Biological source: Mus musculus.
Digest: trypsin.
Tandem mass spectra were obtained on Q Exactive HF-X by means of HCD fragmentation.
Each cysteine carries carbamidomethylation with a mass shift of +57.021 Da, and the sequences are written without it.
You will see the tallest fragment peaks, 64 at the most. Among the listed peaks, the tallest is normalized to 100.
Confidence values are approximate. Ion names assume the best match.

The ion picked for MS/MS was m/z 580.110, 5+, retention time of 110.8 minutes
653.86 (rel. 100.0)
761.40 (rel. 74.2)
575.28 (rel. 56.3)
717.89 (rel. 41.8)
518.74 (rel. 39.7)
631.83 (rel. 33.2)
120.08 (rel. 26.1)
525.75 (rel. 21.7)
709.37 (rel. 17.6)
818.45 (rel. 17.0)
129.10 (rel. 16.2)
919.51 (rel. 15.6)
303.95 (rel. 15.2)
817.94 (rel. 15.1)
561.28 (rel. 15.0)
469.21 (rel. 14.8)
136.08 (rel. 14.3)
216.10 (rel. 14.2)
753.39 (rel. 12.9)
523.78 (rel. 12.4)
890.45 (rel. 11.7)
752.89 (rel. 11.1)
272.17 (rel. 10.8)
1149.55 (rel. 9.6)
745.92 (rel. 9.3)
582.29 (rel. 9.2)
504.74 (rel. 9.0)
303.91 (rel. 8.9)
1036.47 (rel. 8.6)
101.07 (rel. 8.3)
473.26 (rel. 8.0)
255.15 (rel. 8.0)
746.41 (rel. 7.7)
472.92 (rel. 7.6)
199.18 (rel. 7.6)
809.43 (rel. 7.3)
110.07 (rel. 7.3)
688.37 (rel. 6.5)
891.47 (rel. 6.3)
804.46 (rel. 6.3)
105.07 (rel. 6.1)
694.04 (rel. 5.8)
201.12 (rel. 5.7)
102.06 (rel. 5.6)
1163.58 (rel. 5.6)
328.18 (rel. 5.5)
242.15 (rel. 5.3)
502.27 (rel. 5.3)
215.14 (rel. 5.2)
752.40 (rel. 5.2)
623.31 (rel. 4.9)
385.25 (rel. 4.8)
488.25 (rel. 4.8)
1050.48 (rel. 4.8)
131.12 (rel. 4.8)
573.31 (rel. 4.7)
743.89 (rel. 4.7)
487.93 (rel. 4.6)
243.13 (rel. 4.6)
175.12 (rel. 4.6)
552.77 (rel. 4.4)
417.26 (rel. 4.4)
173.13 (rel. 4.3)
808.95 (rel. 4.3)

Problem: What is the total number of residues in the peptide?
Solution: Residue count: 24.

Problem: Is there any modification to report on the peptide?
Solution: Nope.

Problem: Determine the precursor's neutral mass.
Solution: Take the m/z, subtract 1.00728, multiply what remains by 5, and you get 2895.514 Da.

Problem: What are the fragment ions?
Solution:
  175.12 y1 +R
  272.17 y2 +P
  385.25 y3 +L
  573.31 y5 +GM
  890.45 y8 +PYG
  523.78 y9++ +R
  653.86 y11++ +FI
  717.89 y12++ +Q
  761.40 y13++ +S
  817.94 y14++ +L
  469.21 b7++
  1036.47 b8 +V
  518.74 b8++
  1149.55 b9 +L
  575.28 b9++
  631.83 b10++ +L
  688.37 b11++ +L
  488.25 b12+++ +S
  255.15 y2-NH3
  709.37 y12-NH3++
  752.40 y13-H2O++
  752.89 y13-NH3++
  808.95 y14-H2O++
  809.43 y14-NH3++
  623.31 b10-NH3++
  173.13 int(LS-CO)
  201.12 int(LS)
  216.10 int(SQ)
  417.26 int(FIR)
  101.07 immonium Q
  102.06 immonium E
  110.07 immonium H
  120.08 immonium F
  136.08 immonium Y
  753.39 y13-NH3++ isotope
  818.45 y14++ isotope

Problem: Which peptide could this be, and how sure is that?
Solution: HKYTYEDVLLLSQFIRPYGGMLPR (98%)